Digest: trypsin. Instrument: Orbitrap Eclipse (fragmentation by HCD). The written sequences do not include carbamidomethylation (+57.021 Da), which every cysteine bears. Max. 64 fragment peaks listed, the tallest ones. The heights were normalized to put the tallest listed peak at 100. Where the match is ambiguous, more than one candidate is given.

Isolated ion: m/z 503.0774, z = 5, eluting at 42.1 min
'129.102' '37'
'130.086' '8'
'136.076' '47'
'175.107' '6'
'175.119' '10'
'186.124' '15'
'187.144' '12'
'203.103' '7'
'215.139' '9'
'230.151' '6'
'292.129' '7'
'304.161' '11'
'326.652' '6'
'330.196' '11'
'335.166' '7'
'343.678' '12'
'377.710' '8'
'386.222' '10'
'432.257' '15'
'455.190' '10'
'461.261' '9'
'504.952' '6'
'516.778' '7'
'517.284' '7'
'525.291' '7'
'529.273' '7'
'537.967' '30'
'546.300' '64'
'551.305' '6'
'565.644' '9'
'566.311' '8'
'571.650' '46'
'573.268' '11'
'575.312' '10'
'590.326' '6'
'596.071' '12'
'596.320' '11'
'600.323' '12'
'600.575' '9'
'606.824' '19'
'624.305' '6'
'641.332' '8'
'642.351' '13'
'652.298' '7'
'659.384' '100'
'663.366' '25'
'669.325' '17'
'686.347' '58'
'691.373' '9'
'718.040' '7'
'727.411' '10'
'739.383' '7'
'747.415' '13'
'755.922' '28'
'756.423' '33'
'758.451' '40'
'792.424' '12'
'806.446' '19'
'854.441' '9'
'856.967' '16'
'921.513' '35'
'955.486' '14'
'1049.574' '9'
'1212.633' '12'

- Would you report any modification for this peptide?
  Modifications to report: none.

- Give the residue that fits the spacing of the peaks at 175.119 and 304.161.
  The step is 129.042; glutamate (E) has residue mass 129.043 and matches it.

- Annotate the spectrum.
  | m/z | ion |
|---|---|
| 175.12 | y(1) |
| 304.16 | y(2) |
| 432.26 | y(3) |
| 546.30 | y(4) |
| 659.38 | y(5) |
| 330.20 | y(5)^2+ |
| 758.45 | y(6) |
| 921.51 | y(7) |
| 461.26 | y(7)^2+ |
| 1049.57 | y(8) |
| 525.29 | y(8)^2+ |
| 1212.63 | y(9) |
| 606.82 | y(9)^2+ |
| 663.37 | y(10)^2+ |
| 727.41 | y(11)^2+ |
| 755.92 | y(12)^2+ |
| 806.45 | y(13)^2+ |
| 537.97 | y(13)^3+ |
| 856.97 | y(14)^2+ |
| 571.65 | y(14)^3+ |
| 215.14 | b(2) |
| 686.35 | b(6) |
| 343.68 | b(6)^2+ |
| 529.27 | y(4)-NH3 |
| 642.35 | y(5)-NH3 |
| 516.78 | y(8)-NH3^2+ |
| 747.42 | y(12)-NH3^2+ |
| 669.33 | b(6)-NH3 |
| 335.17 | b(6)-NH3^2+ |
| 187.14 | a(2) |
| 175.11 | TT-CO internal |
| 186.12 | GK internal |
| 203.10 | TT internal |
| 230.15 | TK internal |
| 292.13 | YQ internal |
| 455.19 | YQY internal |
| 136.08 | immonium Y |
| 517.28 | y(8)-NH3^2+ iso1 |
| 756.42 | y(12)^2+ iso1 |

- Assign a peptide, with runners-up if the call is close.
  LTKDNNLTTGKIYQYVINKER
Assignment confidence: 0.99

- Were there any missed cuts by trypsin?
  missed=3; after K3, K11 and K19.

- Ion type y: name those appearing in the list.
  y1, y2, y3, y4, y5, y6, y7, y8, y9, y10, y11, y12, y13 and y14.

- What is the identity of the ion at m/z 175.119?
  Identity of m/z 175.119: y(1) - the last residue (R), charge 1+.